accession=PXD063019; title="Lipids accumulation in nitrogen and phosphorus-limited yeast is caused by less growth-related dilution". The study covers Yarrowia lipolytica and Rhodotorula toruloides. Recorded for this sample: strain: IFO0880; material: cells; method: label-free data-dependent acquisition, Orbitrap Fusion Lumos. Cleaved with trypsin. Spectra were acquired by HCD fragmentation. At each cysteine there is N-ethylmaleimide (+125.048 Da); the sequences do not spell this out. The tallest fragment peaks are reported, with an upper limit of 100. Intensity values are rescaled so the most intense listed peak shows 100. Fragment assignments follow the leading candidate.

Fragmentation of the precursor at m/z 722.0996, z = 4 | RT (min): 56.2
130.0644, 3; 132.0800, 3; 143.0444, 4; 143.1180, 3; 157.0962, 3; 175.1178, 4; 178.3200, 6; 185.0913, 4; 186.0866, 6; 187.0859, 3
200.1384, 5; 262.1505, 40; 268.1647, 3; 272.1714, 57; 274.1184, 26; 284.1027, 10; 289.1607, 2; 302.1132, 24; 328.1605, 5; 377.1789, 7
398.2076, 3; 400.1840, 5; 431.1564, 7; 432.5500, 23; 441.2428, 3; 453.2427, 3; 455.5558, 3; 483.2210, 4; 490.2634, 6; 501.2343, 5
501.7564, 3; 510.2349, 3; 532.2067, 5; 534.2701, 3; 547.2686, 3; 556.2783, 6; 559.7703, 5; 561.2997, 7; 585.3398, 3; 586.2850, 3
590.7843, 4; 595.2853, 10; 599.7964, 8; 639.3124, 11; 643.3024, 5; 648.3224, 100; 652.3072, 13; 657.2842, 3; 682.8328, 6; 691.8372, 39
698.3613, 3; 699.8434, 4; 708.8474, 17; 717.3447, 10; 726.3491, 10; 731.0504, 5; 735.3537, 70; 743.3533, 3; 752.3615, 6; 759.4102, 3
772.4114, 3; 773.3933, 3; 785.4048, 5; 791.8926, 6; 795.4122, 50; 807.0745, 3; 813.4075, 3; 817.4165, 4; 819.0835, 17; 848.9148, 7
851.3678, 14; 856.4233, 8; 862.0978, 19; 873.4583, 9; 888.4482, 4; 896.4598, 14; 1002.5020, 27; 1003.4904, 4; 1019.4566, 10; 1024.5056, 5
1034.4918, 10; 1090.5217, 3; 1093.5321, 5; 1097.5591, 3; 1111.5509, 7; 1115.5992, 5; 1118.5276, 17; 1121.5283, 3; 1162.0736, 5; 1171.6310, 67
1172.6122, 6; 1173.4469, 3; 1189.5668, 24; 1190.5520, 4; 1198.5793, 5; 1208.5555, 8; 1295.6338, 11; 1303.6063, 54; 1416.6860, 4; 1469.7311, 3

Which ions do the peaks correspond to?
internal SP-CO = 157.0962, y1 = 175.1178, internal SP = 185.0913, internal AN = 186.0866, y2 = 262.1505, internal PAV = 268.1647, a2 = 274.1184, b2-H2O = 284.1027, b2 = 302.1132, y3 = 377.1789, y7²⁺ = 398.2076, internal PSSQ = 400.1840, b3 = 431.1564, y12³⁺ = 432.5500, internal PAVAN = 453.2427, y4 = 490.2634, b8-H2O²⁺ = 501.2343, b8²⁺ = 510.2349, b4 = 532.2067, internal PHAID = 534.2701, y10-H2O²⁺ = 547.2686, y10²⁺ = 556.2783, b9²⁺ = 559.7703, y5 = 561.2997, b10-H2O²⁺ = 586.2850, y11-H2O²⁺ = 590.7843, b10²⁺ = 595.2853, y11²⁺ = 599.7964, y12-H2O²⁺ = 639.3124, b11-H2O²⁺ = 643.3024, y12²⁺ = 648.3224, b11²⁺ = 652.3072, y13-H2O²⁺ = 682.8328, y13²⁺ = 691.8372, y6 = 698.3613, b12-H2O²⁺ = 699.8434, b12²⁺ = 708.8474, y14-H2O²⁺ = 726.3491, y21³⁺ = 731.0504, y14²⁺ = 735.3537, b13-H2O²⁺ = 743.3533, b13²⁺ = 752.3615, y22³⁺ = 785.4048, y15²⁺ = 791.8926, y7 = 795.4122, y23³⁺ = 819.0835, y16²⁺ = 848.9148, b6 = 851.3678, y24³⁺ = 862.0978, y8 = 896.4598, b8 = 1019.4566, y9 = 1024.5056, y10-H2O = 1093.5321, y10 = 1111.5509, b9 = 1118.5276, b10 = 1189.5668, y11 = 1198.5793, y12 = 1295.6338, b11 = 1303.6063, b12 = 1416.6860

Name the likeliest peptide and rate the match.
DWETYRPAVANISSPSSQTPHAIDSR (0.99)